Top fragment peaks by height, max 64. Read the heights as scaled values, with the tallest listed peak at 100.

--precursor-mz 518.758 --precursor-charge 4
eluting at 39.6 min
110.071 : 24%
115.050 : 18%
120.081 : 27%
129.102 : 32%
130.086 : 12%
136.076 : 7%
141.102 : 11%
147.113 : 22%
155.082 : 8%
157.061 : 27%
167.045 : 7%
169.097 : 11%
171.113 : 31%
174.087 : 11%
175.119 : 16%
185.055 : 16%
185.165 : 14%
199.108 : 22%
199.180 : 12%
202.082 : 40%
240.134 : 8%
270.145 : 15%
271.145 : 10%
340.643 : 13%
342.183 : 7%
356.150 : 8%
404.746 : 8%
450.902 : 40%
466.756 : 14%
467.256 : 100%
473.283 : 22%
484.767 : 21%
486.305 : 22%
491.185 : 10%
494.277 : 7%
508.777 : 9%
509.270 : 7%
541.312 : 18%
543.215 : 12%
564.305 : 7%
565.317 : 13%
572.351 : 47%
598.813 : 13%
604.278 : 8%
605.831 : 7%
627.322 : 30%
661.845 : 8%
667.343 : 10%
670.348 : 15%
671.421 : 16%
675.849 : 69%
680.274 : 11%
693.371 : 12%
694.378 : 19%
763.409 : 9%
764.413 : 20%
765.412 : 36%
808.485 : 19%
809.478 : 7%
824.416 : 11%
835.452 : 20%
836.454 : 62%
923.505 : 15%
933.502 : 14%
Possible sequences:
1) QM(ox)SQLEEELGTAHRELGK | fairly confident
Modifications: oxidation on M2; Theoretical neutral mass: 2071.0004 Da; Explained intensity: 15%; Bond coverage: 7 of 17; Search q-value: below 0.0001; Order not fixed by the main ion series: Q1-Q4, G10-G17
Labelled peaks:
mz,ion
110.071,H immonium
129.102,y1-18
130.086,y1-17
147.113,y1
484.767,y9^2
491.185,b4
541.312,y10^2
604.278,b5
605.831,y11^2
661.845,y12-17^2
670.348,y12^2
Another precursor seems to contribute: SNPGSWDHVVGQIR [z=3] - y1 175.119, b2 202.082, y4 473.283, y5 572.351, y6 671.421, y8 923.505

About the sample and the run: Organisms in this study: Homo sapiens and Mus musculus. Sample details: strain: C57BL/6; material: cerebellum; genotype: Sacs knockout; extract: whole tissue lysate (8 M urea); method: Orbitrap Exploris 480. The protease used was trypsin. Fragmentation was done with HCD.